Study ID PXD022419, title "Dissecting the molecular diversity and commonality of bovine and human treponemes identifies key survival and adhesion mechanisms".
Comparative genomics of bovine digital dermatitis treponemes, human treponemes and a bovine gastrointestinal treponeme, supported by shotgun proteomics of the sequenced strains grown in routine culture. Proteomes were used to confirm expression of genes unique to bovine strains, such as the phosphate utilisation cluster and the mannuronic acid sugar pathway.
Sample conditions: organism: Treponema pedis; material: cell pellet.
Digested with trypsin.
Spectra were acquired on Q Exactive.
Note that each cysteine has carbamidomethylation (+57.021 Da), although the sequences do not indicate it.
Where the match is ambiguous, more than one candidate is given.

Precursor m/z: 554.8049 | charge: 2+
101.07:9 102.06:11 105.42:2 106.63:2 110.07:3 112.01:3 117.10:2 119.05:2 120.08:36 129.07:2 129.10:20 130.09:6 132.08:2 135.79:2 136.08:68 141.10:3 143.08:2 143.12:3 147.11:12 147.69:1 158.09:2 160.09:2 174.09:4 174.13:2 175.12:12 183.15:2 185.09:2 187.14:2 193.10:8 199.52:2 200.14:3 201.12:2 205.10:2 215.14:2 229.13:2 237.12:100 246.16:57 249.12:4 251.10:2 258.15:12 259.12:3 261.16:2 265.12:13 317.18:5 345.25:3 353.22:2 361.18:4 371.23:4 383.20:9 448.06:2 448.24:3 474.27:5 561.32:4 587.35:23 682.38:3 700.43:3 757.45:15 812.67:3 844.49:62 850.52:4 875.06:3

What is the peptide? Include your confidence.
TYSGILIDAR 0.99

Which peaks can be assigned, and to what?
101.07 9 none
102.06 11 none
105.42 2 none
106.63 2 none
110.07 3 none
112.01 3 none
117.10 2 none
119.05 2 none
120.08 36 none
129.07 2 none
129.10 20 none
130.09 6 none
132.08 2 none
135.79 2 none
136.08 68 immonium Y
141.10 3 none
143.08 2 none
143.12 3 none
147.11 12 none
147.69 1 none
158.09 2 y(1)-NH3
160.09 2 none
174.09 4 none
174.13 2 none
175.12 12 y(1)
183.15 2 none
185.09 2 none
187.14 2 none
193.10 8 none
199.52 2 none
200.14 3 none
201.12 2 none
205.10 2 none
215.14 2 none
229.13 2 y(2)-NH3
237.12 100 a(2)
246.16 57 y(2)
249.12 4 none
251.10 2 none
258.15 12 int. SGI
259.12 3 none
261.16 2 none
265.12 13 b(2)
317.18 5 none
345.25 3 none
353.22 2 none
361.18 4 y(3)
371.23 4 int. SGIL
383.20 9 none
448.06 2 none
448.24 3 none
474.27 5 y(4)
561.32 4 none
587.35 23 y(5)
682.38 3 none
700.43 3 y(6)
757.45 15 y(7)
812.67 3 none
844.49 62 y(8)
850.52 4 none
875.06 3 none

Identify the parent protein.
OmpA protein (TPE_2506, S6A1Y0, Treponema pedis), residues 148 to 157.

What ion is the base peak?
m/z 237.12 is assigned as a(2), that is, the first 2 residues (TY), charge 1+, minus CO.